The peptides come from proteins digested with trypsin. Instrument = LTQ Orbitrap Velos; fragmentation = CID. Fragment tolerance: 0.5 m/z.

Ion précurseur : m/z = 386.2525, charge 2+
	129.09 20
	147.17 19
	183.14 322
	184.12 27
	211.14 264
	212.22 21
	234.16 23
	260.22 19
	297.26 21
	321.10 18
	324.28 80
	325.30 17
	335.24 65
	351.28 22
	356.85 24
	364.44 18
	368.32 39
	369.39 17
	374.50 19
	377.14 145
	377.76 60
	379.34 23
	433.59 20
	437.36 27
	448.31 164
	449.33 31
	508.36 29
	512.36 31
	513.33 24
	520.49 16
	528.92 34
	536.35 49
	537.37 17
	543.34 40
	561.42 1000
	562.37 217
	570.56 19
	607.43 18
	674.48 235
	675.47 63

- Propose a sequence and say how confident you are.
  IPILTSK (95%)

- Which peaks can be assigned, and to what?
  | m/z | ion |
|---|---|
| 561.42 | y(5) |
| 183.14 | a(2) |
| 211.14 | b(2) |
| 562.37 | y(5) 13C |
| 448.31 | y(4) |
| 377.14 | precursor-H2O++ |
| 324.28 | b(3) |
| 335.24 | y(3) |
| 543.34 | y(5)-H2O |
| 449.33 | y(4) 13C |
| 437.36 | b(4) |
| 234.16 | y(2) |
| 147.17 | y(1) |
| 607.43 | b(6)-H2O |